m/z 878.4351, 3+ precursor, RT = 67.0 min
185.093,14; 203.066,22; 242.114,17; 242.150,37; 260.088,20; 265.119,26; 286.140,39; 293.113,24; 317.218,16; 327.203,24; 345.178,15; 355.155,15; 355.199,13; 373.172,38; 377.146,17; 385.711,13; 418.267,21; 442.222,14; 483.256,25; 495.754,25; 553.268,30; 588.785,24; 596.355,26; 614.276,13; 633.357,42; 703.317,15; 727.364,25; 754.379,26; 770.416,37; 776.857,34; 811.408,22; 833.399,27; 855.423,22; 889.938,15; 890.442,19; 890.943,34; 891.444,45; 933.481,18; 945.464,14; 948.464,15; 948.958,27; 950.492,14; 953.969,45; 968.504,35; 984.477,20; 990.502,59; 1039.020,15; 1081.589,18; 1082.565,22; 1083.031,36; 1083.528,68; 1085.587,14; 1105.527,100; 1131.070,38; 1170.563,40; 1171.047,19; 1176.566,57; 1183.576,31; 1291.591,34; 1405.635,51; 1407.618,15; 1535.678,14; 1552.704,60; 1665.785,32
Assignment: LGDSPSGIGAIIFNDAN(deam)GYHSQTGLK
Est. probability: 99%
Other candidates: none
Elemental formula: C115H177N31O40
Mass error: +2.5 ppm
Measured neutral mass: 2632.283 Da
Residues the ladder does not order: L1-D3, P5-S6, G9-A10, S21-Q22, G24-K26
Fragment assignments: 317.218: y3, 418.267: y4, 633.357: y6, 770.416: y7, 385.711: y7 2+, 933.481: y8, 990.502: y9, 495.754: y9 2+, 1105.527: y10, 553.268: y10 2+, 1176.566: y11, 588.785: y11 2+, 1291.591: y12, 1405.635: y13, 703.317: y13 2+, 1552.704: y14, 776.857: y14 2+, 1665.785: y15, 833.399: y15 2+, 889.938: y16 2+, 953.969: y18 2+, 1039.020: y20 2+, 1131.070: y22 2+, 286.140: b3, 373.172: b4, 614.276: b7, 727.364: b8, 855.423: b10, 968.504: b11, 1081.589: b12, 1535.678: y14-NH3, 945.464: y18-NH3 2+, 950.492: b11-H2O, 345.178: a4, 185.093: int SP, 203.066: int DS, 242.114: int PSG, 242.150: int IGA, 260.088: int GDS, 355.199: int PSGI, 377.146: int FND, 483.256: int PSGIGA, 890.442: y16 2+ M+1, 890.943: y16 2+ M+2, 891.444: y16 2+ M+3

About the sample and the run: Organism: Maribacter sp. MAR_2009_72. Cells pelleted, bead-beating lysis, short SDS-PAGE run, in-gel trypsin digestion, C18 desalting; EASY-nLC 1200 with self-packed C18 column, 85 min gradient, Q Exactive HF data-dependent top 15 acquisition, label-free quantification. Sample conditions: strain: MAR_2009_72 (DSM 29384); material: cells; medium: HaHa_100V with 0.3 g/L casamino acids; treatment: galactose; dose: 2 g/L; time: harvest at OD600 0.25. Proteins were digested with trypsin. Instrument = Q Exactive HF; fragmentation = HCD.